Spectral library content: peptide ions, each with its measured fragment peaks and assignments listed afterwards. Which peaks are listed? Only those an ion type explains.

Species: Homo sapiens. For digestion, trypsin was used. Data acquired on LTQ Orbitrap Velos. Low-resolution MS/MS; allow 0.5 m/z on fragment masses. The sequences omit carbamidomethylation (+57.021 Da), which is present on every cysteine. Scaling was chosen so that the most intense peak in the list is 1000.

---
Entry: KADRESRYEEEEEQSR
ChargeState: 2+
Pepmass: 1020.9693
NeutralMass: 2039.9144
x: [390.20, 519.26, 582.21, 600.24, 648.30, 777.17, 778.35, 854.80, 864.05, 933.88, 1012.02, 1117.40, 1246.43, 1375.56, 1423.47, 1441.45, 1553.55]
intensity: [108, 130, 83, 137, 165, 202, 67, 93, 617, 558, 1000, 99, 138, 107, 79, 211, 88]
ann: ["y3", "y4", "b5-H2O", "b5", "y5", "y6", "y6 13C", "y13-H2O++", "y13++", "b15++", "precursor-H2O++", "b9-H2O", "b10-H2O", "b11-H2O", "y11-H2O", "y11", "y12-NH3"]
Chance of being right: 99%

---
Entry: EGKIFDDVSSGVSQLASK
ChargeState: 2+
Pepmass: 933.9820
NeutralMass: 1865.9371
x: [305.08, 315.18, 418.36, 633.26, 672.33, 690.41, 787.39, 805.22, 869.33, 876.18, 886.38, 887.22, 924.83, 963.43, 1060.35, 1062.44, 1063.48, 1177.38, 1178.34, 1217.50, 1234.43, 1292.74, 1293.87, 1321.54, 1431.43, 1439.34, 1440.47, 1552.42, 1553.31]
intensity: [132, 113, 106, 282, 238, 205, 294, 181, 260, 318, 135, 141, 1000, 581, 198, 821, 124, 596, 312, 105, 116, 266, 192, 111, 175, 233, 151, 177, 151]
ann: ["y3", "b3", "y4", "y6", "b6-H2O", "b6", "b7-H2O", "b7", "y17++", "y9", "b8-H2O", "b8-NH3", "precursor-H2O++", "y10", "b10-H2O", "y11", "y11 13C", "y12", "y12 13C", "b12-NH3", "b12", "y13", "y13 13C", "b13", "b14-H2O", "y14", "y14 13C", "y15", "y15 13C"]
Chance of being right: 99%

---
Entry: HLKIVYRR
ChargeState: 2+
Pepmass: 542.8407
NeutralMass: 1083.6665
x: [175.07, 223.17, 251.10, 379.34, 417.95, 474.48, 477.10, 494.10, 534.03, 817.44, 818.44, 834.42, 910.29, 911.44]
intensity: [67, 163, 315, 50, 260, 226, 63, 59, 1000, 249, 80, 130, 298, 142]
ann: ["y1", "a2", "b2", "b3", "y6++", "y7++", "y3-NH3", "y3", "precursor-H2O++", "y6-NH3", "y6-NH3 13C", "y6", "b7", "b7 13C"]
Chance of being right: 95%

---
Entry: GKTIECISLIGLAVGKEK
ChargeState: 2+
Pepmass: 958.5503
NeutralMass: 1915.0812
x: [461.07, 744.32, 801.33, 802.40, 857.06, 885.34, 914.42, 1114.46, 1115.54, 1285.65, 1387.55]
intensity: [230, 253, 756, 495, 298, 1000, 591, 530, 899, 371, 368]
ann: ["y4", "y7", "y8", "y8 13C", "y16-H2O++", "b17++", "y9", "y11", "b10", "b12", "y13"]
Chance of being right: 99%

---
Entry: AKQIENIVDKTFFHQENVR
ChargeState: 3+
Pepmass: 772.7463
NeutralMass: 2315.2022
x: [589.58, 645.31, 653.18, 760.70, 836.61, 874.04, 900.71, 929.45, 995.30, 1011.41, 1012.47, 1076.35, 1177.52]
intensity: [288, 397, 871, 369, 274, 281, 297, 193, 1000, 540, 236, 188, 135]
ann: ["y9++", "y5", "y10++", "y12++", "b14++", "y14++", "b15++", "y7", "y16++", "b9", "b9 13C", "y8", "y9"]
Chance of being right: 99%